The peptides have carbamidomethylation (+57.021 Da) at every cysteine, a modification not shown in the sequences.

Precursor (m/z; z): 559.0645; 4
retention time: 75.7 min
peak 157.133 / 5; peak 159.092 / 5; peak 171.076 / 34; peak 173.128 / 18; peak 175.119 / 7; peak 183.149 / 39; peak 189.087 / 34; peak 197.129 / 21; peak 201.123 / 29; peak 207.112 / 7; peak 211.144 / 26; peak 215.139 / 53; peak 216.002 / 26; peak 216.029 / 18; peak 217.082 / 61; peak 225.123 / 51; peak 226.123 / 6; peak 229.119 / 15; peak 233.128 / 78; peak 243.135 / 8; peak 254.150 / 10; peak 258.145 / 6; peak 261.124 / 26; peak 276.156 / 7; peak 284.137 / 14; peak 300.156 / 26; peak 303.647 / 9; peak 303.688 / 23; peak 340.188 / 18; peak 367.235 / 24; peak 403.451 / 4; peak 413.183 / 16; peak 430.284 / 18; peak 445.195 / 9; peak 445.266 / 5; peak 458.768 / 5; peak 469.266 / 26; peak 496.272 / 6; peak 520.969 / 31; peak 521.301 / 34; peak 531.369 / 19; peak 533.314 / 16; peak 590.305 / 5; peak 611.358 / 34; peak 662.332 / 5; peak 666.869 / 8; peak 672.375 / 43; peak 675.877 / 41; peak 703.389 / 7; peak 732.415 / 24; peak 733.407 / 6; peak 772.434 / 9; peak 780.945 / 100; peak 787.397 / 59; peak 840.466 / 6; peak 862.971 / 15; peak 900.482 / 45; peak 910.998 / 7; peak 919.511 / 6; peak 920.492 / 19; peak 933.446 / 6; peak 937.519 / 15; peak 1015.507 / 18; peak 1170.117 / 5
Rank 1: ELGIPYPLEGVKPPTPDRVR [confident]
PTMs: none; Error: +1.0 ppm; Explained intensity: 41%; Cleavages seen: 12 of 19; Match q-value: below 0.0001; Protein: Pyruvate formate-lyase-activating enzyme (act, O68575); Residues: 224-243; Species: Streptococcus mutans; Precursor neutral mass: 2232.229 Da
Explained peaks: 780.945 [y14(2+)]; 215.139 [a2]; 225.123 [b2-H2O]; 675.877 [y12(2+)]; 611.358 [y11(2+)]; 521.301 [y14(3+)+i]; 520.969 [y14(3+)]; 469.266 [y8(2+)]; 300.156 [b3]; 732.415 [y13(2+)]; 920.492 [y8-NH3]; 430.284 [y3]; 340.188 [int. PLE]; 533.314 [y9(2+)]; 937.519 [y8]; 772.434 [y14-NH3(2+)]; 243.135 [b2]; 666.869 [y12-H2O(2+)]; 175.119 [y1]; 910.998 [y16(2+)]; 496.272 [int. PLEGV]; 919.511 [y8-H2O]; 840.466 [y7]

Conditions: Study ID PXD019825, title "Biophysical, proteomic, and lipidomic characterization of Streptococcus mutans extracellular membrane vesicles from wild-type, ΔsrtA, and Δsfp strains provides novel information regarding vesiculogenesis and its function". This one is from Streptococcus mutans serotype C. Conditions of this sample: material: cytoplasmic membrane; medium: Terleckyj defined medium; genotype: wild type. The enzyme used for digestion was trypsin. Instrument = Q Exactive HF.